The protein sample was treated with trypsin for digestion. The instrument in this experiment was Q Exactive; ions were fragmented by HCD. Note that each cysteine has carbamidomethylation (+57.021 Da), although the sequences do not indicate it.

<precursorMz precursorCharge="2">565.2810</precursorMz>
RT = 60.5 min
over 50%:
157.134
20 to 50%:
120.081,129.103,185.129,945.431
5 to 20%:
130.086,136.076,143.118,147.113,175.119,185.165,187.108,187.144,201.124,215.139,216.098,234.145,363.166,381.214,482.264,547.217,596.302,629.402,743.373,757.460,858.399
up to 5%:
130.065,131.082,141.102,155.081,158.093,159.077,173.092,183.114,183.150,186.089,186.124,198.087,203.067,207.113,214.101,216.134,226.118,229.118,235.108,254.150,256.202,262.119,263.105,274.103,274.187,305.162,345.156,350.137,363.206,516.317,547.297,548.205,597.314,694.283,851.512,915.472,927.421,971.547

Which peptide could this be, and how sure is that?
ALSDFNTFSK (99%)

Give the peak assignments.
147.11: y1
234.15: y2
381.21: y3
482.26: y4
596.30: y5
743.37: y6
858.40: y7
945.43: y8
185.13: b2
129.10: y1-H2O
130.09: y1-NH3
216.13: y2-H2O
363.21: y3-H2O
927.42: y8-H2O
254.15: b3-H2O
157.13: a2
183.11: internal-LS-H2O
198.09: internal-NT-H2O
201.12: internal-LS
203.07: internal-SD
207.11: internal-FS-CO
216.10: internal-NT
235.11: internal-FS
262.12: internal-FN
263.11: internal-DF
345.16: internal-FNT-H2O
350.14: internal-SDF
363.17: internal-FNT
120.08: imm(F)

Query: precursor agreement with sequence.
Referenced to the computed m/z of 565.2798, the error is +2.0 ppm.

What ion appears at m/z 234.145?
The signal at m/z 234.145 is annotated y2: the last 2 residues (SK), charge 1+.

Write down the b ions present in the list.
b2.

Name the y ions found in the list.
y1, y2, y3, y4, y5, y6, y7 and y8.